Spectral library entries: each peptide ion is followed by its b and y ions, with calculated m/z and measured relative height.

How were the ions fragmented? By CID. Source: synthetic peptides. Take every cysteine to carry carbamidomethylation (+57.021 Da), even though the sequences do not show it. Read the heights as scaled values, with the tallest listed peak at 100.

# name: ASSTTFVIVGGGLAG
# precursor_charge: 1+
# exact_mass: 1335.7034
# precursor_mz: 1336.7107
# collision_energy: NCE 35
- 530.293:2 = y7
- 595.272:2 = b6
- 643.377:7 = y8
- 694.341:3 = b7
- 742.446:2 = y9
- 807.425:3 = b8
- 889.514:4 = y10
- 906.493:14 = b9
- 963.515:5 = b10
- 1020.536:6 = b11
- 1077.557:16 = b12
- 1091.609:3 = y12
- 1190.642:59 = b13
- 1261.679:100 = b14

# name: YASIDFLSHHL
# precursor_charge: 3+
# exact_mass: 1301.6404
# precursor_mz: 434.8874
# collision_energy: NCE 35
- 132.102:1 = y1
- 136.078:9 = immonium Y
- 235.108:13 = b2
- 303.672:3 = y5²⁺
- 322.140:2 = b3
- 377.206:12 = y6²⁺
- 406.220:3 = y3
- 491.261:4 = y8²⁺
- 493.252:9 = y4
- 534.777:100 = y9²⁺
- 550.251:3 = b5
- 570.296:31 = y10²⁺
- 586.280:12 = b10²⁺
- 606.336:1 = y5
- 697.319:3 = b6

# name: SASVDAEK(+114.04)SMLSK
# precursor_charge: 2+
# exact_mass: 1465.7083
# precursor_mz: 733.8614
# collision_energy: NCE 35
- 234.145:14 = y2
- 246.108:8 = b3
- 345.177:3 = b4
- 347.229:17 = y3
- 404.223:1 = y6²⁺
- 460.204:11 = b5
- 468.745:4 = y7²⁺
- 478.269:78 = y4
- 495.230:11 = b9²⁺
- 504.263:10 = y8²⁺
- 531.241:5 = b6
- 561.777:36 = y9²⁺
- 565.301:73 = y5
- 611.311:45 = y10²⁺
- 617.293:4 = b11²⁺
- 654.827:89 = y11²⁺
- 660.284:15 = b7
- 660.809:8 = b12²⁺
- 690.345:16 = y12²⁺
- 807.439:55 = y6
- 902.421:29 = b8
- 936.482:57 = y7
- 989.453:55 = b9
- 1007.519:62 = y8
- 1120.494:16 = b10
- 1122.546:100 = y9
- 1221.614:12 = y10
- 1233.578:37 = b11
- 1308.646:7 = y11
- 1320.610:19 = b12

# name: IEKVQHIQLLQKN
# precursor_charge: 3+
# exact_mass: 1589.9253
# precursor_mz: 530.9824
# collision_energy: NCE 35
- 243.134:17 = b2
- 261.156:6 = y2
- 299.682:2 = b5²⁺
- 368.211:8 = b6²⁺
- 371.229:11 = b3
- 372.224:6 = y6²⁺
- 389.214:6 = y3
- 424.753:14 = b7²⁺
- 428.766:100 = y7²⁺
- 470.297:9 = b4
- 488.782:25 = b8²⁺
- 497.296:17 = y8²⁺
- 502.298:15 = y4
- 545.324:17 = b9²⁺
- 561.325:8 = y9²⁺
- 598.356:9 = b5
- 601.866:43 = b10²⁺
- 610.859:46 = y10²⁺
- 615.382:20 = y5
- 665.896:82 = b11²⁺
- 674.907:95 = y11²⁺
- 729.943:65 = b12²⁺
- 735.415:20 = b6
- 739.428:48 = y12²⁺
- 743.441:18 = y6
- 848.499:8 = b7
- 856.525:15 = y7
- 976.557:3 = b8
- 1089.641:5 = b9
- 1202.726:5 = b10

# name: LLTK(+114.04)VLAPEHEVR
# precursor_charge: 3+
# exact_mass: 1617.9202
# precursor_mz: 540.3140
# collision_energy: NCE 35
- 175.119:2 = y1
- 227.175:15 = b2
- 270.648:11 = y4²⁺
- 274.187:17 = y2
- 328.223:4 = b3
- 383.696:99 = y6²⁺
- 403.230:5 = y3
- 419.214:61 = y7²⁺
- 427.279:3 = b7²⁺
- 475.805:14 = b8²⁺
- 525.291:15 = y9²⁺
- 540.289:2 = y4
- 570.361:4 = b4
- 646.359:17 = y10²⁺
- 669.429:11 = b5
- 673.377:3 = b11²⁺
- 696.883:100 = y11²⁺
- 722.912:3 = b12²⁺
- 753.425:8 = y12²⁺
- 766.384:30 = y6
- 782.513:13 = b6
- 837.421:10 = y7
- 853.551:14 = b7
- 950.603:4 = b8
- 1049.574:2 = y9